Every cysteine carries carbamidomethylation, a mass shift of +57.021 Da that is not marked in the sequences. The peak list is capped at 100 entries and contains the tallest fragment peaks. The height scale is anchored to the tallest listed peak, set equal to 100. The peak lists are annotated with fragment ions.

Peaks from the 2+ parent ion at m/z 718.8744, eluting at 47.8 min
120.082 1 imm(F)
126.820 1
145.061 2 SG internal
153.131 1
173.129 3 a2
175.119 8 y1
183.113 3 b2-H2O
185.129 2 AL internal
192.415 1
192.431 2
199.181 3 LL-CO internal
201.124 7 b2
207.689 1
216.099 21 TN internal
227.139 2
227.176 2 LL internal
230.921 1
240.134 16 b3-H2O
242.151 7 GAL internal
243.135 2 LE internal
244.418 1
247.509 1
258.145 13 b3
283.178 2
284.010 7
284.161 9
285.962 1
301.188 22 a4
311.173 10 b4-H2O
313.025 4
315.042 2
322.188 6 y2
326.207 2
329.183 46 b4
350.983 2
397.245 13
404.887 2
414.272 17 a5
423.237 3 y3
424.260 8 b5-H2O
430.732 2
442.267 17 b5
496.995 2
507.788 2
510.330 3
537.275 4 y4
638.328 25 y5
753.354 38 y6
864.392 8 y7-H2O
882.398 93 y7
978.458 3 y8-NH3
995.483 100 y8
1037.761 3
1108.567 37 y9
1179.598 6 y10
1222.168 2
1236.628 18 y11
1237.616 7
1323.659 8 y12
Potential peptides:
* LSGALLEDTNTFR | 0.99
Theoretical neutral mass: 1435.7307 Da
Precursor mass error: +2.5 ppm
Explained intensity: 88%
Bonds covered: 12 of 12
Source protein: Smad nuclear-interacting protein 1 (SNIP1, Q8TAD8)
Position in protein: 228-240
Neutral mass: 1435.734 Da
Residues the ladder does not order: none

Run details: Species of origin: Homo sapiens. The technique used to fragment the peptides was HCD.